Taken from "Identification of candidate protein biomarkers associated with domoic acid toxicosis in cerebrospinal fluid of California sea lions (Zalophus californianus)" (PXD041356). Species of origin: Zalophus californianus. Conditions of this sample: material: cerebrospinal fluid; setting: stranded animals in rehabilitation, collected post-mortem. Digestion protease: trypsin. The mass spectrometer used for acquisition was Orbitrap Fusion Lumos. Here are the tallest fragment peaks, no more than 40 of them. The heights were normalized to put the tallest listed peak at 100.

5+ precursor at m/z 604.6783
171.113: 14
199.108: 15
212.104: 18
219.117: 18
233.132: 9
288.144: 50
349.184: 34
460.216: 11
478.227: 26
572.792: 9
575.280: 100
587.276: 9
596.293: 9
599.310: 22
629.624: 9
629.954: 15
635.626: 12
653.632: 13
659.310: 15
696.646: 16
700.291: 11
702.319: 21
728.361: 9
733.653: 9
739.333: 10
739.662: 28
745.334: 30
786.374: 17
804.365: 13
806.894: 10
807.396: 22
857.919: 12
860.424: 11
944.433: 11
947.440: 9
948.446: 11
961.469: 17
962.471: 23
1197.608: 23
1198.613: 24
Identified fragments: 349.184 is y3, 478.227 is y4, 575.280 is y5, 288.144 is y5 2+, 786.374 is y7, 635.626 is b16 3+, 659.310 is b17 3+, 702.319 is b18 3+, 745.334 is b19 3+, 460.216 is y4-H2O, 944.433 is b16-NH3 2+, 212.104 is PN internal
Peptide: QQRPPSFSQQHSETHEAEEPNPESSR
ID confidence: 90%
Modified residues: none; Formula: C124H187N41O48; Share of listed intensity explained: 46%; Bonds covered: 7 of 25; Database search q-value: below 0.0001; Protein: Ubiquinone biosynthesis protein (COQ9, A0A6J2F9M3); Protein's organism: Zalophus californianus; Order not shown by the fragments: Q1-E16, P20-N21, S24-R26